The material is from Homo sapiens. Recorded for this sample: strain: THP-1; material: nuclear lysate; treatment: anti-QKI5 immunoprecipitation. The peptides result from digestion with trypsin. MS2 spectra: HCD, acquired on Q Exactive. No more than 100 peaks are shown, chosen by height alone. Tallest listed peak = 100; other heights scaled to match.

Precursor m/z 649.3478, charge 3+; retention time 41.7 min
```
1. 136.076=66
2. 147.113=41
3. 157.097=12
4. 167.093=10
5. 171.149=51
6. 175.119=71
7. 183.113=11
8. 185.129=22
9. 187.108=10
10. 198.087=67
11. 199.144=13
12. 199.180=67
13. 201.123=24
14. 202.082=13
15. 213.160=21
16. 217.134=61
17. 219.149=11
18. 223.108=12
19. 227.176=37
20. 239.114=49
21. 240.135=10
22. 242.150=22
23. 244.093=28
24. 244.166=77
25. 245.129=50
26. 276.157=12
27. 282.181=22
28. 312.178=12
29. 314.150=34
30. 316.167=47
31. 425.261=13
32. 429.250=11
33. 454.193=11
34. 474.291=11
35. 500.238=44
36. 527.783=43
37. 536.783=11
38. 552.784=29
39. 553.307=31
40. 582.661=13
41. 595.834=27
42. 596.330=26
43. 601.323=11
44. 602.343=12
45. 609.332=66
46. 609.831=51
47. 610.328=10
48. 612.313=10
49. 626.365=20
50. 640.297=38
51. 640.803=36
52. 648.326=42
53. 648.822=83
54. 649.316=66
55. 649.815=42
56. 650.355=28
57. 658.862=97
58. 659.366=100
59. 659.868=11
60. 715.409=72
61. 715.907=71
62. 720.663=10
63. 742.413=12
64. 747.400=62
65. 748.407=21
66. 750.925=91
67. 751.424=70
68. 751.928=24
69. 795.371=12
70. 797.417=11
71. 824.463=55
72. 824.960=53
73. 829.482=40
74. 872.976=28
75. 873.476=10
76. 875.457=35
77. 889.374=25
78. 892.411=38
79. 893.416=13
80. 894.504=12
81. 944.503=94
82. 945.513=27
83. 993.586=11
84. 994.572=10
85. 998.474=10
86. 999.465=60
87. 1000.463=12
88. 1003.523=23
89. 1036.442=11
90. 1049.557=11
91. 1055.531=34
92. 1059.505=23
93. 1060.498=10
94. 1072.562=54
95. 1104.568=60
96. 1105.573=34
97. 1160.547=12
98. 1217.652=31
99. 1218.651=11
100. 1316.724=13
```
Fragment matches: 175.12 -> y1 +R, 312.18 -> y2 +H, 425.26 -> y3 +I, 747.40 -> y5 +H[Carbamidomethyl]Q, 875.46 -> y6 +Q, 1003.52 -> y7 +Q, 1104.57 -> y8 +T, 552.78 -> y8²⁺, 1217.65 -> y9 +I, 609.33 -> y9²⁺, 1316.72 -> y10 +V, 658.86 -> y10²⁺, 715.41 -> y11²⁺ +I, 750.93 -> y12²⁺ +A, 824.46 -> y13²⁺ +F, 872.98 -> y14²⁺ +P, 202.08 -> b3 +GGS, 742.41 -> y12-NH3²⁺, 612.31 -> b7-H2O, 316.17 -> int(PFA), 429.25 -> int(PFAI), 609.83 -> y9²⁺+i, 610.33 -> y9²⁺+2i, 659.37 -> y10²⁺+i, 659.87 -> y10²⁺+2i, 715.91 -> y11²⁺+i, 748.41 -> y5+i, 751.42 -> y12²⁺+i, 751.93 -> y12²⁺+2i, 824.96 -> y13²⁺+i, 873.48 -> y14²⁺+i, 1105.57 -> y8+i, 1218.65 -> y9+i
Ranking: {"GGSPFAIVITQQH[Carbamidomethyl]QIHR": "favoured, 75%", "anything else": "outside chance, 25%"}
Precursor neutral mass: 1945.022 Da